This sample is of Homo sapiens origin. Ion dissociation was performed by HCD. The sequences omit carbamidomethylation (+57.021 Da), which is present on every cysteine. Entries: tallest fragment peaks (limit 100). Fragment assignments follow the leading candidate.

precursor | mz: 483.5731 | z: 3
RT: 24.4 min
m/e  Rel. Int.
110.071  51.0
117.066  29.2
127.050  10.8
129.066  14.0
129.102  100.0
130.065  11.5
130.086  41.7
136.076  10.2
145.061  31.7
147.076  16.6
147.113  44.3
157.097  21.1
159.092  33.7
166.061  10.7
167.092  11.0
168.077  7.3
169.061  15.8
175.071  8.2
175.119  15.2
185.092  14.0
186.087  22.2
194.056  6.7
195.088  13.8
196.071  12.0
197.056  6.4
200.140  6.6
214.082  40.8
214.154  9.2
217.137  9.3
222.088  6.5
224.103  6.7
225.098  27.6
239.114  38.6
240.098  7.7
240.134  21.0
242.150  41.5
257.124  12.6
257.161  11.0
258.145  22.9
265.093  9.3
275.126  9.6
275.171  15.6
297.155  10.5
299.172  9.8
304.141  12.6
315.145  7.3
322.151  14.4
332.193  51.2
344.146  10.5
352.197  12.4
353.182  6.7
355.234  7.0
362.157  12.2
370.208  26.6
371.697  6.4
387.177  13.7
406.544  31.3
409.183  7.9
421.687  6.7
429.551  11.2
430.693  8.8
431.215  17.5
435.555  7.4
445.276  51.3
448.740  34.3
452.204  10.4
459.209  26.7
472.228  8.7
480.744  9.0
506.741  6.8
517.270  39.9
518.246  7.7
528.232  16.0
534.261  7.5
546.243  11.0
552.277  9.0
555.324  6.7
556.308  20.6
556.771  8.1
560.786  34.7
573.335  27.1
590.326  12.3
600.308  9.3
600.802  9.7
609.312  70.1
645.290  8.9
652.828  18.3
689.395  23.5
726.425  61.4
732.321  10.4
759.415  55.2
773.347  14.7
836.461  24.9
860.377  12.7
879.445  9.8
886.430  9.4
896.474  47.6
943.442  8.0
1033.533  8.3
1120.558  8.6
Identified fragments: y1 (147.113); y2 (275.171); y3 (332.193); y4 (445.276); y5 (573.335); y6 (759.415); y7 (896.474); y7++ (448.740); y8 (1033.533); y8++ (517.270); y9 (1120.558); y9++ (560.786); y10++ (609.312); y10+++ (406.544); y11++ (652.828); y11+++ (435.555); b2 (145.061); y1-H2O (129.102); y1-NH3 (130.086); y2-H2O (257.161); y2-NH3 (258.145); y5-NH3 (556.308); y6-NH3++ (371.697); y7-NH3 (879.445); y9-NH3++ (552.277); y10-H2O++ (600.308); y10-NH3++ (600.802); b2-H2O (127.050); b3-H2O (214.082); a2 (117.066); int(SS-CO) (147.076); int(SP-CO) (157.097); int(SS) (175.071); int(SP) (185.092); int(GQ) (186.087); int(QL-CO) (214.154); int(SH) (225.098); int(QL) (242.150); int(HH) (275.126); int(QLG) (299.172); int(PSH-H2O) (304.141); int(WQ) (315.145); int(PSH) (322.151); int(SHH-H2O) (344.146); int(SHH) (362.157); int(SPSH) (409.183); int(HWQ) (452.204); int(PSHH) (459.209); int(PSHHW) (645.290); int(PSHHWQ) (773.347); Imm-H (110.071); Imm-W (159.092)
Interpretation: GSSPSHHWQLGQK
Match confidence: 99%
PTMs: none | Molecular formula: C63H93N21O19 | Calculated mass: 1447.6957 Da | Mass error: +1.2 ppm | Intensity explained: 68% | Bond coverage: 11 of 12 | Protein match: Capping protein, Arp2/3 and myosin-I linker protein 2 (CARMIL2, Q6F5E8) | Protein positions: 780-792 | Order not shown by the fragments: G1-S2